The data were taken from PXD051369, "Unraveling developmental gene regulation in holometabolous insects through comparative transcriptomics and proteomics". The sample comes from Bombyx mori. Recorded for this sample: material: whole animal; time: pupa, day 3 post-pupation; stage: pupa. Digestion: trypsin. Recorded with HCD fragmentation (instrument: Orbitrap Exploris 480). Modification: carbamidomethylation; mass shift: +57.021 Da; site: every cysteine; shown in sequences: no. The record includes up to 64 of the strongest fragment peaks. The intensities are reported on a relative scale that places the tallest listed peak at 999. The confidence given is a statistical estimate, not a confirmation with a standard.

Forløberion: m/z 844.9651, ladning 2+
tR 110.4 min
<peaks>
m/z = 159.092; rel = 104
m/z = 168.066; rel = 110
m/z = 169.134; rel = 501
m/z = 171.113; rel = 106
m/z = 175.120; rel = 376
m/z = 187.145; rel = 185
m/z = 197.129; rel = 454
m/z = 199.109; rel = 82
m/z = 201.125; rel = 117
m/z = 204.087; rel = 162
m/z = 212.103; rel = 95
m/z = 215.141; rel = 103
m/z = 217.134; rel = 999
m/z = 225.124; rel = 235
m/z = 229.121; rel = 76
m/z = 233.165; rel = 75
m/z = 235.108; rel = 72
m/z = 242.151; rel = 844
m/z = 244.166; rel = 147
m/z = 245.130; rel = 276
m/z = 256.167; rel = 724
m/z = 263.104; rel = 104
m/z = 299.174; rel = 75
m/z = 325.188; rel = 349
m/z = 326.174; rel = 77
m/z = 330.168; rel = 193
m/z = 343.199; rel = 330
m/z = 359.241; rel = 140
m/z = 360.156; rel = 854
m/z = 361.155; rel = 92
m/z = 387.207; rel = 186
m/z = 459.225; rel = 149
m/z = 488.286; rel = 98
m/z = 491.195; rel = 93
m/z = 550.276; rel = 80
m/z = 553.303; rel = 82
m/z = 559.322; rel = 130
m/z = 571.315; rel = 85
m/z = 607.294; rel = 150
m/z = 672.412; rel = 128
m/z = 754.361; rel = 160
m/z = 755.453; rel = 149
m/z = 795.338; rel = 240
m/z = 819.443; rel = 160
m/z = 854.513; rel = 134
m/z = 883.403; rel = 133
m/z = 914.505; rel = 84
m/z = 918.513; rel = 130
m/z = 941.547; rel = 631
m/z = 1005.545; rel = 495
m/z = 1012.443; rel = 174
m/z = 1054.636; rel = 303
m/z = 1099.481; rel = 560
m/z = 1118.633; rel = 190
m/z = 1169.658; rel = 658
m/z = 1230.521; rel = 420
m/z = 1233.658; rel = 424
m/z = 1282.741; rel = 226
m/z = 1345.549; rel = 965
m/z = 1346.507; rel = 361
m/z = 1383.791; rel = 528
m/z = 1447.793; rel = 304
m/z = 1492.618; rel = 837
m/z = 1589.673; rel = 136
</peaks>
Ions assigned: {"y1": 175.120, "y3": 359.241, "y4": 488.286, "y5": 559.322, "y6": 672.412, "y7": 819.443, "y8": 918.513, "y9": 1005.545, "y10": 1118.633, "y11": 1233.658, "y13": 1447.793, "b2": 242.151, "b3": 343.199, "b5": 571.315, "y8-CH4SO": 854.513, "y9-CH4SO": 941.547, "y10-CH4SO": 1054.636, "y11-CH4SO": 1169.658, "y12-CH4SO": 1282.741, "y13-CH4SO": 1383.791, "b2-NH3": 225.124, "b3-H2O": 325.188, "b3-NH3": 326.174, "b5-H2O": 553.303, "int TID": 330.168}
Best hit: LQTIDISVM[Oxidation]LAEAIR (prob. 0.99)
Modifications: oxidation on M9 | Molecular formula: C73H129N19O24S | Calculated mass: 1687.9179 Da | Intensity explained: 41% | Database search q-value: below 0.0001 | Protein: ribose-phosphate diphosphokinase (733021, Q1HPL4) | Location: 311-325 | Species: Bombyx mori | Precursor neutral mass: 1687.916 Da | Residues whose order the peaks leave open: L1-Q2, A13-I14